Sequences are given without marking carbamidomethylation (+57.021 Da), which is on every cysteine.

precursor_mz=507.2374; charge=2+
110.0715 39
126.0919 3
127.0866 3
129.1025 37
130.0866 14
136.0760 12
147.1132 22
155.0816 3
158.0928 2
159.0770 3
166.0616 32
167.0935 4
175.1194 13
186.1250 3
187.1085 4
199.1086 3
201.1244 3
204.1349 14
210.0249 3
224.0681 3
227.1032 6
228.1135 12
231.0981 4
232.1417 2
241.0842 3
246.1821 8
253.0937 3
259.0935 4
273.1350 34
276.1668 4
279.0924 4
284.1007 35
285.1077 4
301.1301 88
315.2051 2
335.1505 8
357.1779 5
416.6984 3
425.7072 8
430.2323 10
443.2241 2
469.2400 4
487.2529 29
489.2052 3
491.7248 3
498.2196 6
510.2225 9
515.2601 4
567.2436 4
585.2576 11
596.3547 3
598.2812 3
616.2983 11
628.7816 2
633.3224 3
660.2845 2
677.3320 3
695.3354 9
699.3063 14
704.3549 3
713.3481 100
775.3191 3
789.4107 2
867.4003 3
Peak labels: 713.35 (y7) | 301.13 (b2) | 110.07 (imm. H) | 129.10 (y1-H2O) | 273.14 (a2) | 487.25 (y5) | 147.11 (y1) | 130.09 (y1-NH3) | 204.13 (y2) | 136.08 (imm. Y) | 616.30 (y6) | 430.23 (y4) | 510.22 (internal PEGPE) | 695.34 (y7-H2O) | 425.71 (y8^2) | 227.10 (internal PE) | 357.18 (y7^2) | 187.11 (y2-NH3) | 567.24 (internal PEGPEG) | 469.24 (y5-H2O) | 598.28 (y6-H2O) | 186.13 (y2-H2O) | 416.70 (y8-H2O^2) | 127.09 (internal GP-CO) | 199.11 (internal PE-CO) | 155.08 (internal GP)
Likeliest peptide: YHPEGPEGK
Confidence in the match: 0.99
PTMs: none
Molecular formula: C45H64N12O15
Calculated mass: 1012.4614 Da
Bonds covered: 7 of 8

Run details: Sampled organism(s): Bombyx mori. The sample: material: whole animal; time: pupa, day 3 post-pupation; stage: pupa. Peptides were generated by digestion with trypsin. Peptides were fragmented with HCD and the spectra were recorded on Orbitrap Exploris 480.